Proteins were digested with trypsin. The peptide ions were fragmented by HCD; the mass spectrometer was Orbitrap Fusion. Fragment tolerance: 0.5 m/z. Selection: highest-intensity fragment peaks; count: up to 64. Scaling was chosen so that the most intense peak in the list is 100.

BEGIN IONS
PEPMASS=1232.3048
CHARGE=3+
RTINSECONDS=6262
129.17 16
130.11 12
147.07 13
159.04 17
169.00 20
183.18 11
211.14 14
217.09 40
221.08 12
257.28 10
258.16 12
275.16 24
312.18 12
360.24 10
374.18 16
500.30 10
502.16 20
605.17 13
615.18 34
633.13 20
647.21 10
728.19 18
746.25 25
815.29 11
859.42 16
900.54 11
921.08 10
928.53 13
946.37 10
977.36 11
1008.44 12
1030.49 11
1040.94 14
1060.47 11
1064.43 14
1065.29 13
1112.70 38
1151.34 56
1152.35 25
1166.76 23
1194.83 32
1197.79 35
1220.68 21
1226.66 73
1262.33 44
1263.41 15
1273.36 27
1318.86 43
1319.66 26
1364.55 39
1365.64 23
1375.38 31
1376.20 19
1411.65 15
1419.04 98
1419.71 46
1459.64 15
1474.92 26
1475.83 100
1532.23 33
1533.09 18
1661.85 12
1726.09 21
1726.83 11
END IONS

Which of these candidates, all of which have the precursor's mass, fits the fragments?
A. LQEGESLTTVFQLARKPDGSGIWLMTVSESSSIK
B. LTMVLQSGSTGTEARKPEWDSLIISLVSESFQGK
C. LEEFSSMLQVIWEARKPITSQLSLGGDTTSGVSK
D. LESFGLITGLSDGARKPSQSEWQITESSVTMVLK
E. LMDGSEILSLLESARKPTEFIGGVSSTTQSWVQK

Candidate E, LMDGSEILSLLESARKPTEFIGGVSSTTQSWVQK. b and y ions matched in the spectrum: 4 for A, 4 for B, 3 for C, 6 for D and 25 for E.

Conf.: 99%
What each peak is:
y1: 147.07
y2: 275.16
y3: 374.18
y5: 647.21
y8: 977.36
y9: 1064.43
y10: 1151.34
y13: 1364.55
y19^2: 1040.94
y22^2: 1197.79
y23^2: 1262.33
y24^2: 1318.86
y25^2: 1375.38
y26^2: 1419.04
y28^2: 1532.23
y31^3: 1112.70
y32^2: 1726.09
b3: 360.24
b6: 633.13
b7: 746.25
b8: 859.42
b9: 946.37
b14: 1459.64
b17^2: 921.08
b6-H2O: 615.18
b7-H2O: 728.19
b16-NH3: 1726.83
a2: 217.09
a6: 605.17
b22^2 or y33^3: 1194.83
Imm-W: 159.04
y10 M+1: 1152.35
y13 M+1: 1365.64